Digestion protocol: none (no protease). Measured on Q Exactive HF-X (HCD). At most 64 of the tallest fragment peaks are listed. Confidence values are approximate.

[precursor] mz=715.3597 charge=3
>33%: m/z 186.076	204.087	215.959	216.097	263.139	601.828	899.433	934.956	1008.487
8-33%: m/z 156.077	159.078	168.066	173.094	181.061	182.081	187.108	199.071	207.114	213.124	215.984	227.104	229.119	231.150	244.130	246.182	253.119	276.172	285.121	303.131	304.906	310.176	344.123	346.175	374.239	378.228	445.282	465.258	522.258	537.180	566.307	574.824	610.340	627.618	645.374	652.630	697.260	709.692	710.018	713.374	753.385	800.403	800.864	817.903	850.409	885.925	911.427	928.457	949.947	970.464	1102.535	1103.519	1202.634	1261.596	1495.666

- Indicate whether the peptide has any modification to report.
  None to report.

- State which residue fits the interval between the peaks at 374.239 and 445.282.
  Gap 71.043: alanine (A), residue mass 71.037.

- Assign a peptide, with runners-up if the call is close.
  KFAYETSDGTSRQEVAQVK (confident)

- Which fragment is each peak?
  y17++	934.96
y18++	1008.49
y16++	899.43
y11++	601.83
y2	246.18
y14++	753.39
b17++	949.95
y15++	817.90
b16++	885.93
y11	1202.63
y4	445.28
parent-NH3+++	709.69
b15++	850.41
b2	276.17
y3	374.24
b14++	800.86

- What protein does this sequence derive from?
  Uncharacterized protein (HERILL_LOCUS6162, A0A7R8ULQ9), residues 41 to 59.

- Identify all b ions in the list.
  b2, b14, b15, b16 and b17.

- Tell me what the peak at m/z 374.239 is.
  The peak at m/z 374.239 is y3: the last 3 residues (QVK), charge 1+.

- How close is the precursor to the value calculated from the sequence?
  The computed m/z is 715.3588; the error is therefore +1.3 ppm.